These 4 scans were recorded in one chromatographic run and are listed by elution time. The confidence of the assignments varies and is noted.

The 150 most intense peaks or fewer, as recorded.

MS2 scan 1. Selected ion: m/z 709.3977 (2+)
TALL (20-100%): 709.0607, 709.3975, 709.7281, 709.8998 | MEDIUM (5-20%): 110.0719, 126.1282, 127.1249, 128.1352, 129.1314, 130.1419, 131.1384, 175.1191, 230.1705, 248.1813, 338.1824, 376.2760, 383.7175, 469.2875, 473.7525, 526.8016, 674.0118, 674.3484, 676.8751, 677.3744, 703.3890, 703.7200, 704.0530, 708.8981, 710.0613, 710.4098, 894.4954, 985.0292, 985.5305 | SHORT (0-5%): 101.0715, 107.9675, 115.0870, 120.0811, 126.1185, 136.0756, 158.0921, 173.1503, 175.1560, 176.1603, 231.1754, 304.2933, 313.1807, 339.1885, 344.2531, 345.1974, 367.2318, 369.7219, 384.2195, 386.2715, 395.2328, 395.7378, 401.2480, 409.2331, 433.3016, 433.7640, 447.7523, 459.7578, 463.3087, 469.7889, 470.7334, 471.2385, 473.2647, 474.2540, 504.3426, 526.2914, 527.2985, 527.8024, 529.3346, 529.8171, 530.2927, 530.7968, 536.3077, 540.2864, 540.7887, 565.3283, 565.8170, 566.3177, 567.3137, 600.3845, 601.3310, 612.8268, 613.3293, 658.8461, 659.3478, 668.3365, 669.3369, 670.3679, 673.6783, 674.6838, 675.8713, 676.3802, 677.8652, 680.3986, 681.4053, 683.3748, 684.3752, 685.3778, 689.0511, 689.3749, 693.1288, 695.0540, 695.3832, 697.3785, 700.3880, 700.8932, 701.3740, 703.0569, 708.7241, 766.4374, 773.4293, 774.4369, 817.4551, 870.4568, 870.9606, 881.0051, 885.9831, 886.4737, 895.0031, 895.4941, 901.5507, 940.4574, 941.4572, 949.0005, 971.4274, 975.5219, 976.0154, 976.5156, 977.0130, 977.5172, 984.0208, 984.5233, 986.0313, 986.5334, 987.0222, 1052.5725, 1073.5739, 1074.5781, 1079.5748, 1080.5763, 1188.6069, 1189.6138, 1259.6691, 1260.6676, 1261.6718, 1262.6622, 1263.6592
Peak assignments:
110.07  immonium H
120.08  immonium F
126.12  tag reporter
126.13  tag reporter
127.12  tag reporter
128.14  tag reporter
129.13  tag reporter
130.14  tag reporter
131.14  tag reporter
230.17  cleaved tag
231.18  cleaved tag M+1
345.20  b1
376.28  y1
433.30  y2
700.39  prec-H2O^2+
700.89  prec-H2O^2+ M+1
701.37  b5
709.40  prec^2+
709.90  prec^2+ M+1
774.44  y5
886.47  y6-NH3
1073.57  y8
1074.58  y8 M+1
Plausible peptides: {"[TMT6plex]-DLGEGHFGK[TMT6plex]": "medium"}

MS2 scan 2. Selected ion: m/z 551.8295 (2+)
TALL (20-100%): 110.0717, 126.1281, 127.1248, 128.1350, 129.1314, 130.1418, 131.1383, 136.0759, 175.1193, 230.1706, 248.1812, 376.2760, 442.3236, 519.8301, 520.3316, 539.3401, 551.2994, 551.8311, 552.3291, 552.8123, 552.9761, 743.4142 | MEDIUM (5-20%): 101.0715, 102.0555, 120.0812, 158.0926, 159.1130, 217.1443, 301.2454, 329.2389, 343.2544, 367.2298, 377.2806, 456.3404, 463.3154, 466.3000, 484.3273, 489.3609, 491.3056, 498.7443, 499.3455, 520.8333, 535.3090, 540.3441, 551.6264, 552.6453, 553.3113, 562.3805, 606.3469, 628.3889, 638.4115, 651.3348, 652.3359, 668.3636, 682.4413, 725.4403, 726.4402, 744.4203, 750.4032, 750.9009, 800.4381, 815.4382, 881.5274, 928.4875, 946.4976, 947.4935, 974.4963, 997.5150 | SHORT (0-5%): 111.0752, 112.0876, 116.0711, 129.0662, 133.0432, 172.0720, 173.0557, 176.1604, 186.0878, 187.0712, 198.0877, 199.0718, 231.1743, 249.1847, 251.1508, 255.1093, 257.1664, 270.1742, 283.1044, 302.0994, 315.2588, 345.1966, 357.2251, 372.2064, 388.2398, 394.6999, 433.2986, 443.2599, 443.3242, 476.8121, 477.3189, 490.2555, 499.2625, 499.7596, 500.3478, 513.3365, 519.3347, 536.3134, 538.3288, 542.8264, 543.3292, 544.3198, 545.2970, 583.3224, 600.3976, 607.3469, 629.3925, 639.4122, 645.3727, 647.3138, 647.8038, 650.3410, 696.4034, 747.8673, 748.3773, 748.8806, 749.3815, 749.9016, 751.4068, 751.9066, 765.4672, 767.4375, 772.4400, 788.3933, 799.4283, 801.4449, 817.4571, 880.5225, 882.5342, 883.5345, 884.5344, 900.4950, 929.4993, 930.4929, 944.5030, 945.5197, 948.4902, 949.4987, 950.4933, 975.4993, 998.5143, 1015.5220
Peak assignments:
102.06  immonium E
112.09  immonium R-NH3
126.13  tag reporter
127.12  tag reporter
128.14  tag reporter
129.13  tag reporter
130.14  tag reporter
131.14  tag reporter
158.09  y1-NH3
175.12  y1
230.17  cleaved tag
231.17  cleaved tag M+1
257.17  y2-NH3
315.26  a1
343.25  b1
357.23  y3-CH4SO
456.34  b2
519.83  prec-CH4SO^2+
520.33  prec-CH4SO^2+ M+1
520.83  prec-CH4SO^2+ M+2
542.83  prec-H2O^2+
543.33  prec-H2O^2+ M+1
551.83  prec^2+
552.33  prec^2+ M+1
583.32  y5-CH4SO
647.31  y5
682.44  b4
696.40  y6-CH4SO
765.47  b5-CH4SO
Plausible peptides: {"[TMT6plex]-LLPEM[Oxidation]VR": "fairly high"}
Modified residues: a TMT 6/10/11-plex tag on the N-terminus and oxidation on M5
Matched intensity: 42%
Bonds covered: 4 of 6
Protein's organism: Rattus norvegicus
Likely also present: [TMT6plex]-VIGEDGQSVYK[TMT6plex] (3+), giving y1 376.28, b2 442.32, b3 499.35, y2 539.34, b4 628.39, y3 638.41, y4 725.44, b5 743.41, b6 800.44, b8 1015.52

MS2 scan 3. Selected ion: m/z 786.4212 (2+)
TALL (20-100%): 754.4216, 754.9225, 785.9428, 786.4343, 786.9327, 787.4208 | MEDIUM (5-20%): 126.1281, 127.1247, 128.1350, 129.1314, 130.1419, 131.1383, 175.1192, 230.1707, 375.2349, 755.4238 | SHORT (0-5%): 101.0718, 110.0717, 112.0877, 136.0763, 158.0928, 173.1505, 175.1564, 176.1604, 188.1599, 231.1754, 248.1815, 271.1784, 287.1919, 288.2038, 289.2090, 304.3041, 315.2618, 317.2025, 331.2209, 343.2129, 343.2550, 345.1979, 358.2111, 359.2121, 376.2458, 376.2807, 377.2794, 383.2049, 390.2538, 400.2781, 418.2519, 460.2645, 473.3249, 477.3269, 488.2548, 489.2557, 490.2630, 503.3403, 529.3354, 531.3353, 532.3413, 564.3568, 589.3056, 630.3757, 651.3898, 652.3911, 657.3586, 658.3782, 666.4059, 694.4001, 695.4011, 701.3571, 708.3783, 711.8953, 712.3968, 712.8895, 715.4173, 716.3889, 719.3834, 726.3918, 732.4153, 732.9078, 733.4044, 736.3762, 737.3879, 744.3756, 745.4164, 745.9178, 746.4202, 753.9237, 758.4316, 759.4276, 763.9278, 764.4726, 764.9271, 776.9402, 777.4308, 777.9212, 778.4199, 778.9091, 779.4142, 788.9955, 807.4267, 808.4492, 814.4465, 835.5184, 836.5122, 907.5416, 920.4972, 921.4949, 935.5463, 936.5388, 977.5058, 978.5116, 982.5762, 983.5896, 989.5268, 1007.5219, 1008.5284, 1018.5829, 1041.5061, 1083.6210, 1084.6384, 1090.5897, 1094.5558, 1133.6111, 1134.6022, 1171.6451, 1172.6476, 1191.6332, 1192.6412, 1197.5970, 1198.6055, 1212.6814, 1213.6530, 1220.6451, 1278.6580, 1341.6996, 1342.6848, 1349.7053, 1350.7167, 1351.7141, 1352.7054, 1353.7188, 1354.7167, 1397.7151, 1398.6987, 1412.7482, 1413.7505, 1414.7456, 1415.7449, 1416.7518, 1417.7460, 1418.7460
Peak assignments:
101.07  immonium Q
112.09  immonium R-NH3
126.13  tag reporter
127.12  tag reporter
128.14  tag reporter
129.13  tag reporter
130.14  tag reporter
131.14  tag reporter
136.08  immonium Y
158.09  y1-NH3
175.12  y1
230.17  cleaved tag
231.18  cleaved tag M+1
271.18  y2-NH3
288.20  y2
289.21  a1
317.20  b1
358.21  y3-NH3
375.23  y3
390.25  a2
418.25  b2
490.26  y4
503.34  a3
531.34  b3
532.34  b3 M+1
666.41  a4
694.40  b4
695.40  b4 M+1
701.36  y6-CH4SO
754.42  prec-CH4SO^2+
754.92  prec-CH4SO^2+ M+1
755.42  prec-CH4SO^2+ M+2
814.45  y7-CH4SO
907.54  a6
935.55  b6
977.51  y8-CH4SO
978.51  y8-CH4SO M+1
1018.58  b7-CH4SO
1041.51  y8
1090.59  y9-CH4SO
1133.61  b8-CH4SO
1191.63  y10-CH4SO
1192.64  y10-CH4SO M+1
1197.60  b8
1198.61  b8 M+1
1220.65  b9-CH4SO
1397.72  b10
Plausible peptides: {"[TMT6plex]-STLYLQM[Oxidation]DSLR": "fairly high"}
Modified residues: a TMT 6/10/11-plex tag on the N-terminus and oxidation on M7
Matched intensity: 42%
Bonds covered: 9 of 10

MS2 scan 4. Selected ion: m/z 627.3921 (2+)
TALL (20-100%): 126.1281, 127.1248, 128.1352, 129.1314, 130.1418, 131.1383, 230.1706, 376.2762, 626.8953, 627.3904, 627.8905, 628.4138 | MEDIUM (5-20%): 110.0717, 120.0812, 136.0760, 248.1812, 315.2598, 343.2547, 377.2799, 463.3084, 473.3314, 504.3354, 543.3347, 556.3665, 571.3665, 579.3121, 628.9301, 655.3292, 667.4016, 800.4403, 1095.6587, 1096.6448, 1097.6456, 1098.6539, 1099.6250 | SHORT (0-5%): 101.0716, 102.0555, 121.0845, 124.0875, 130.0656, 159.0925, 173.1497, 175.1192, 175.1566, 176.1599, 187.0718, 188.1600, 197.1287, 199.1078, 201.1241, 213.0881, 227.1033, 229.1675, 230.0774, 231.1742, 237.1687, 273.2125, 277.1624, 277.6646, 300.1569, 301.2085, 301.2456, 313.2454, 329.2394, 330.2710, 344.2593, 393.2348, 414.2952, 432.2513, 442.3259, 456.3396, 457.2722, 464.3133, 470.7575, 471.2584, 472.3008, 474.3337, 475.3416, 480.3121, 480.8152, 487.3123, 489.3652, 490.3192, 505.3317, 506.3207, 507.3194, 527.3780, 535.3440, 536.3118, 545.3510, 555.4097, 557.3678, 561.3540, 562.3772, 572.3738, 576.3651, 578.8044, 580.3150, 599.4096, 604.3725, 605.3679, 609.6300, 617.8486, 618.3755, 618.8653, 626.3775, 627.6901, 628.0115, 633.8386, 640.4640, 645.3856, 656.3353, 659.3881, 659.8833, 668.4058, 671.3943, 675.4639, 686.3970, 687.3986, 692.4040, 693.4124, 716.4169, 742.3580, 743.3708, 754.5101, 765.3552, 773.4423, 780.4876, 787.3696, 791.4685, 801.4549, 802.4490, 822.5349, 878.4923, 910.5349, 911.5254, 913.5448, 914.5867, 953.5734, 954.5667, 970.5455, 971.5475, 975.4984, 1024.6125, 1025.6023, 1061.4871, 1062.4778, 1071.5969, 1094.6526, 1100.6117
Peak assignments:
120.08  immonium F
121.08  immonium F M+1
126.13  tag reporter
127.12  tag reporter
128.14  tag reporter
129.13  tag reporter
130.14  tag reporter
131.14  tag reporter
230.17  cleaved tag
231.17  cleaved tag M+1
273.21  a1
301.21  b1
376.28  y1
377.28  y1 M+1
432.25  b2
463.31  y2
464.31  y2 M+1
545.35  y3-NH3
562.38  y3
579.31  b3
580.32  b3 M+1
618.38  prec-H2O^2+
627.39  prec^2+
627.89  prec^2+ M+1
675.46  y4
692.40  b4
693.41  b4 M+1
791.47  b5
822.53  y5
878.49  b6
953.57  y6
Plausible peptides: {"[TMT6plex]-AMFLVSK[TMT6plex]": "high"}
Modified residues: a TMT 6/10/11-plex tag on the N-terminus and a TMT 6/10/11-plex tag on K7
Matched intensity: 54%
Bonds covered: 6 of 6
Protein's organism: Rattus norvegicus

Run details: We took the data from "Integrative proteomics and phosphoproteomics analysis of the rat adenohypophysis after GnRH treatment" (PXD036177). Source species: Rattus norvegicus. The study asks how gonadotropin-releasing hormone (GnRH) stimulation changes protein abundance and protein phosphorylation in the rat adenohypophysis, in relation to FSH synthesis and secretion. Male rats received a GnRH analog (gonadorelin) or served as negative controls, three pooled replicates per group. Samples were TMT-labelled, combined, fractionated by high-pH HPLC and analysed for the proteome and an IMAC-enriched phosphoproteome. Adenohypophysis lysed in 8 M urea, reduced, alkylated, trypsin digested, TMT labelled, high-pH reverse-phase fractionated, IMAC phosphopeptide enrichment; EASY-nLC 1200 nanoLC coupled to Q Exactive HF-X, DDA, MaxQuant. Experimental condition: material: adenohypophysis; multiplexed conditions: negative control and GnRH (gonadorelin) treated. The sample was digested using trypsin. Peptide fragmentation: HCD.